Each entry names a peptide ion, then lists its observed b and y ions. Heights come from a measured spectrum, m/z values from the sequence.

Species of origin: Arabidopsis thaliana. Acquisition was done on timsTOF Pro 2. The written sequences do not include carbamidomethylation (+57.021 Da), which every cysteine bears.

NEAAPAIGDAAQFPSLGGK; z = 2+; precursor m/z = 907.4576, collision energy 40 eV
BEGIN PEAKS
- 386.167   43 b(4)
- 558.325   100 y(6)
- 705.393   60 y(7)
- 975.526   29 y(10)
- 1147.574   73 y(12)
- 1428.748   61 y(15)
END PEAKS

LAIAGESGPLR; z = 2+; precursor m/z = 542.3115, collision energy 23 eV
BEGIN PEAKS
- 298.213   94 b(3)
- 369.250   91 b(4)
- 385.256   65 y(3)
- 442.277   59 y(4)
- 529.309   68 y(5)
- 555.314   76 b(6)
- 658.352   64 y(6)
- 715.373   56 y(7)
- 786.410   100 y(8)
- 899.495   80 y(9)
- 970.532   32 y(10)
END PEAKS

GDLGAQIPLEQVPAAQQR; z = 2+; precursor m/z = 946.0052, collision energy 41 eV
BEGIN PEAKS
- 542.257   43 b(6)
- 573.310   40 y(5)
- 655.341   57 b(7)
- 670.363   78 y(6)
- 769.432   54 y(7)
- 865.478   27 b(9)
- 994.520   5 b(10)
- 1122.579   46 b(11)
- 1221.647   36 b(12)
- 1236.670   100 y(11)
- 1460.774   47 b(15)
END PEAKS